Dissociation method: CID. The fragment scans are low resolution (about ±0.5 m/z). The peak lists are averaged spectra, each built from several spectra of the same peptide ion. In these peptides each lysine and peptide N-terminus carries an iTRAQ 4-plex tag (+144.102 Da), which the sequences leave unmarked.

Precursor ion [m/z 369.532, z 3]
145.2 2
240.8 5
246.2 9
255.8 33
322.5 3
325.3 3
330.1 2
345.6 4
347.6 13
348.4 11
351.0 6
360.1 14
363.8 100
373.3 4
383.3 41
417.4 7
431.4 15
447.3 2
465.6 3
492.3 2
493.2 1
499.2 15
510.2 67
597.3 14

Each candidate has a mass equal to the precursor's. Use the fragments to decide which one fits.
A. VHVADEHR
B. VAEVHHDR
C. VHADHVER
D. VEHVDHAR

D
Matches among the b and y ions: 2 for A, 1 for B, 1 for C and 7 for D.

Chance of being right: 0.95
Fragment annotation:
| m/z | ion |
|---|---|
| 246.2 | y2 |
| 383.3 | y3 |
| 597.3 | y5 |
| 373.3 | b2 |
| 510.2 | b3 |
| 255.8 | b3²⁺ |
| 431.4 | b6²⁺ |
| 240.8 | y4-H2O²⁺ |
| 363.8 | parent-H2O³⁺ |